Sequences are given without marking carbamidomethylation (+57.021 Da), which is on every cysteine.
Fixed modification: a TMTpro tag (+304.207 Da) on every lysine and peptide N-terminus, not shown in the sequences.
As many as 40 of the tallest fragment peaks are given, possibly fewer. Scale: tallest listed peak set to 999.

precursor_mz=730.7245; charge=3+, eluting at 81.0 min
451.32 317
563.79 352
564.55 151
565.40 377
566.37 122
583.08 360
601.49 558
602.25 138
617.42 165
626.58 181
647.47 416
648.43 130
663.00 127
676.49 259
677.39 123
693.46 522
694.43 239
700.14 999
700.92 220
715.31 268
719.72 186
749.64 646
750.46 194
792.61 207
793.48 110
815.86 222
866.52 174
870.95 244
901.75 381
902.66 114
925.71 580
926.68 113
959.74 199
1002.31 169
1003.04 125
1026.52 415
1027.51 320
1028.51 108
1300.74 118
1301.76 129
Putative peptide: MVTTECPQFVQNK
Reliability: secure
Molecular formula: C83[13C]14H158N20[15N]4O28S2
Monoisotopic mass: 2189.1470 Da
Precursor mass error: +2.1 ppm
Intensity explained: 53%
Bonds covered: 7 of 12
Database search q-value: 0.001
Protein match: Protein S100-A8 (S100a8, P50115)
Observed mass: 2189.152 Da
Annotated peaks: 451.32: y1 | 565.40: y2 | 566.37: y2 M+1 | 583.08: y7++ | 617.42: b8-H2O++ | 626.58: b8++ | 663.00: y8++ | 676.49: y3-NH3 | 677.39: y3-NH3 M+1 | 693.46: y3 | 694.43: y3 M+1 | 700.14: b9++ | 749.64: b10++ | 792.61: y4 | 793.48: y4 M+1 | 866.52: b5 | 1026.52: b6 | 1027.51: b6 M+1

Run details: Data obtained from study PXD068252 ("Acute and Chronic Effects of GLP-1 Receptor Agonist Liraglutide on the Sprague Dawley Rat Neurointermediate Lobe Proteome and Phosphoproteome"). The sample originates from Rattus norvegicus. Sample conditions: material: neurointermediate lobe of pituitary; strain: Sprague Dawley; fraction: 12. For digestion, trypsin was used. Spectra were acquired by CID fragmentation; the instrument was Orbitrap Fusion Lumos. Low-resolution MS/MS; allow 0.5 m/z on fragment masses.